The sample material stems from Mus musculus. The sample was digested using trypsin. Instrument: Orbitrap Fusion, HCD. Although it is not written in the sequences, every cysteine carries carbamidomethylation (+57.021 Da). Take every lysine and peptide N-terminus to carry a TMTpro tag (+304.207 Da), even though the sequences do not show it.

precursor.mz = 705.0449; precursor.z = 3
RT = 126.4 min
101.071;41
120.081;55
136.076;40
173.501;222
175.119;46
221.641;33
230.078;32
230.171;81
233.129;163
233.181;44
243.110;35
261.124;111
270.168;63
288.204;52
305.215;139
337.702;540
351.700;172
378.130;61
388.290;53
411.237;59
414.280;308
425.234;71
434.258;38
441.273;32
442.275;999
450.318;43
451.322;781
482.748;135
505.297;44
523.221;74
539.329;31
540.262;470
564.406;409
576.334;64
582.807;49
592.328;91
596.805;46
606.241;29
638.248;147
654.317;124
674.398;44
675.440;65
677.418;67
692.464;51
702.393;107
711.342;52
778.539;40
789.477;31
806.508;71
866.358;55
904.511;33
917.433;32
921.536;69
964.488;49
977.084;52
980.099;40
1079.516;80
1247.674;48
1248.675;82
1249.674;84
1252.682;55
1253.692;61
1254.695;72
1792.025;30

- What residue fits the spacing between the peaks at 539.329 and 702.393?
  Gap: 163.064 | Match: tyrosine (Y) | Residue mass: 163.063

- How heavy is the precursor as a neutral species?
  In daltons, 2112.113, from (m/z − 1.00728) × 3.

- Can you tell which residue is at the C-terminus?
  Lysine, K.

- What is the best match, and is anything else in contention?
  HPYFDDLDNQIK
Estimated confidence: confident
Other possibilities: n/a

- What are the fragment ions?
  [(101.071, "Q immonium"), (120.081, "F immonium"), (136.076, "Y immonium"), (221.641, "b1 2+"), (230.078, "internal-DN"), (233.129, "internal-PY-CO"), (243.110, "internal-NQ"), (261.124, "internal-PY"), (270.168, "b2 2+"), (305.215, "whole tag"), (351.700, "b3 2+"), (378.130, "internal-FDD"), (414.280, "a1"), (425.234, "b4 2+"), (442.275, "b1"), (451.322, "y1"), (482.748, "b5 2+"), (523.221, "internal-PYFD"), (539.329, "b2"), (540.262, "b6 2+"), (564.406, "y2"), (596.805, "b7 2+"), (638.248, "internal-PYFDD"), (654.317, "b8 2+"), (674.398, "a3"), (675.440, "y3-NH3"), (692.464, "y3"), (702.393, "b3"), (711.342, "b9 2+"), (789.477, "y4-NH3"), (806.508, "y4"), (904.511, "y5-NH3"), (921.536, "y5"), (964.488, "b5"), (1079.516, "b6")]

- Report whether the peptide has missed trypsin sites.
  Missed cleavages: none.

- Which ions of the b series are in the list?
  b1, b2, b3, b4, b5, b6, b7, b8 and b9.